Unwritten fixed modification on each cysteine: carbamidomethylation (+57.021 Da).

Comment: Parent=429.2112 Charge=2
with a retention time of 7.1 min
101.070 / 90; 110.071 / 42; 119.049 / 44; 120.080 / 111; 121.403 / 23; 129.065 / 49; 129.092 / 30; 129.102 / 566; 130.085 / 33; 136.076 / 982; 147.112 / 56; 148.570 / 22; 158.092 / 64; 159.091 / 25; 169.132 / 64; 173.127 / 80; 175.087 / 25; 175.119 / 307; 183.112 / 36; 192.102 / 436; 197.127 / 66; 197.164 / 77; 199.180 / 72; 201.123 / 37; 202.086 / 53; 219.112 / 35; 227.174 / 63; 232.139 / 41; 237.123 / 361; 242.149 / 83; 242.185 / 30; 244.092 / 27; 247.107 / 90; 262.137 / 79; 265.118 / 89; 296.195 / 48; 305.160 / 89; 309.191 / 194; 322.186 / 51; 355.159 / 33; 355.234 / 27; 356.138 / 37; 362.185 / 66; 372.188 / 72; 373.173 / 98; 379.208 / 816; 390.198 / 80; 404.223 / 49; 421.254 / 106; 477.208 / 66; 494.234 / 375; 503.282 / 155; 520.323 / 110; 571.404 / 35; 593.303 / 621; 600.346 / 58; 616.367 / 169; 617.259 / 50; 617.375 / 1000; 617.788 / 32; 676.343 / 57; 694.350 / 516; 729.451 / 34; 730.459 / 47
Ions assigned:
y1 +R	175.119
y2 +F	322.186
y3 +G	379.208
y4 +D	494.234
y5 +V	593.303
y6 +T	694.350
b2 +YT	265.118
y1-NH3	158.092
y2-NH3	305.160
y3-NH3	362.185
y4-NH3	477.208
y6-H2O	676.343
b2-H2O	247.107
a2	237.123
int(TV-CO)	173.127
int(TV-H2O)	183.112
int(TV)	201.123
int(TVDG)	373.173
imm F	120.080
imm Y	136.076
Assignment: YTVDGFR - near certain, 99%
Molecular formula: C39H56N10O12
Calculated monoisotopic mass: 856.4079 Da
Explained intensity: 52%
Bond coverage: 6 of 6
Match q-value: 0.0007
Order taken from the database: none

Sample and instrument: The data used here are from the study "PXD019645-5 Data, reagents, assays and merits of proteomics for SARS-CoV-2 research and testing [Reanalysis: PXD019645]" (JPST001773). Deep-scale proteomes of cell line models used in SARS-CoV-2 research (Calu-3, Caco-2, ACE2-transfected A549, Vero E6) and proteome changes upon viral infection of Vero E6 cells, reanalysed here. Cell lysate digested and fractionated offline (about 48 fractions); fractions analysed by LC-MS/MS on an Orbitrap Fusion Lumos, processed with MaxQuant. Protein digestion was performed with trypsin. Tandem mass spectra were obtained on Orbitrap Fusion Lumos.